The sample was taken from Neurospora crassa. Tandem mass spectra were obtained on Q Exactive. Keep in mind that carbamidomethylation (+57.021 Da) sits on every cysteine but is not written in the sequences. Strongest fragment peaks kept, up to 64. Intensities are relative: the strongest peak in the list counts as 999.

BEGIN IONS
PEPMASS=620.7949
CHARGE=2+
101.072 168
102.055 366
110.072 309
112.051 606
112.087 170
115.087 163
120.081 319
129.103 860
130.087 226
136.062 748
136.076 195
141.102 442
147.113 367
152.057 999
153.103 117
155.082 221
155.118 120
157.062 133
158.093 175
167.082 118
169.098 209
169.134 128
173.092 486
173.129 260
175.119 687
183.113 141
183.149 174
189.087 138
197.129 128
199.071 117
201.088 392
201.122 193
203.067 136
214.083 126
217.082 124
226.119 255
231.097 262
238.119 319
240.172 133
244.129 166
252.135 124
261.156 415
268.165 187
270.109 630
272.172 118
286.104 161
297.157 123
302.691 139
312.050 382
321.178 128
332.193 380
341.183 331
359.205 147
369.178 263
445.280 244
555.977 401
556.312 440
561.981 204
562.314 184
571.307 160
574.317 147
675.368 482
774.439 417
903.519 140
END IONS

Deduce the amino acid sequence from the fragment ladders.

Precursor m/z 620.7949 at 2+ works out to 1239.575 Da neutral mass.

y fragments, read from the C-terminus, starting with one water and one proton (19.018):
y1 147.113: +128.095 = K
y2 261.156: +114.043 = N
y3 332.193: +71.037 = A
y4 445.280: +113.087 = L/I
y5 574.317: +129.037 = E
y6 675.368: +101.051 = T
y7 774.439: +99.071 = V
Beyond the last y ion, up to the whole peptide (MH+): 466.14 = an unassigned stretch

So far the sequence reads <466.14>VTELANK, with masses in place of the unread parts. Mass does not tell L from I, so L stands for either.

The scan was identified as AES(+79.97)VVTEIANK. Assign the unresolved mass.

The gap of 466.14 is AES(+79.97)V, calculated 466.146.
The whole peptide comes to 1239.575 Da, against 1239.575 measured.

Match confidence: 99%
Peaks accounted for:
  147.11 y1
  261.16 y2
  332.19 y3
  445.28 y4
  574.32 y5
  675.37 y6
  774.44 y7
  201.09 b2
  129.10 y1-H2O
  130.09 y1-NH3
  244.13 y2-NH3
  556.31 y5-H2O
  270.11 b3-H3PO4
  369.18 b4-H3PO4
  173.09 a2
  102.06 Imm-E